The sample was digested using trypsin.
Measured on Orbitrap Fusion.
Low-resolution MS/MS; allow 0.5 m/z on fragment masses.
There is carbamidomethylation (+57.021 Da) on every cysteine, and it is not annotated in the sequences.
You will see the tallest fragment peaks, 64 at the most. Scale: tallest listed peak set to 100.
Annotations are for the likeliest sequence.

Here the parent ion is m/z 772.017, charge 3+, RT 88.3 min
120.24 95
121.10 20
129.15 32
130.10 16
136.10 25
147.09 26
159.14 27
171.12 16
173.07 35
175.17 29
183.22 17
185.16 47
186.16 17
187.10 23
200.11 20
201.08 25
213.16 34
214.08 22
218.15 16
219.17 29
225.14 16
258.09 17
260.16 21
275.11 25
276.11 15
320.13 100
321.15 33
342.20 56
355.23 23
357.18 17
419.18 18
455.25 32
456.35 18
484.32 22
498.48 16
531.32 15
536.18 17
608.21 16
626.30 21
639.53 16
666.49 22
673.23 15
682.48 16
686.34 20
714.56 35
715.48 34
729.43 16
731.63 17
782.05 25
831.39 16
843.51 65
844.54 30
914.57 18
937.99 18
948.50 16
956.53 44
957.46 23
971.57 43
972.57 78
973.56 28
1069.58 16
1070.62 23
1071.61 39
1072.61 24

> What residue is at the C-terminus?
K, lysine.

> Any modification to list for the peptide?
Yes, the peptide bears oxidation on M11 and oxidation on M12.

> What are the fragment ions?
147.09 y1 +K
218.15 y2 +A
355.23 y3 +H
484.32 y4 +E
843.51 y7 +ETE
956.53 y8 +I
1069.58 y9 +I
682.48 y11(2+) +M[Oxidation]M[Oxidation]
455.25 y11(3+)
782.05 y14(2+) +AGA
948.50 y17(2+) +FGE
1071.61 y19(2+) +FV
173.07 b2 +DG
320.13 b3 +F
419.18 b4 +V
129.15 y1-H2O
971.57 b18-H2O(2+)
120.24 F immonium
844.54 y7+i
957.46 y8+i

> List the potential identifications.
* DGFVFGEAGAM[Oxidation]M[Oxidation]IIETEEHAK [0.99]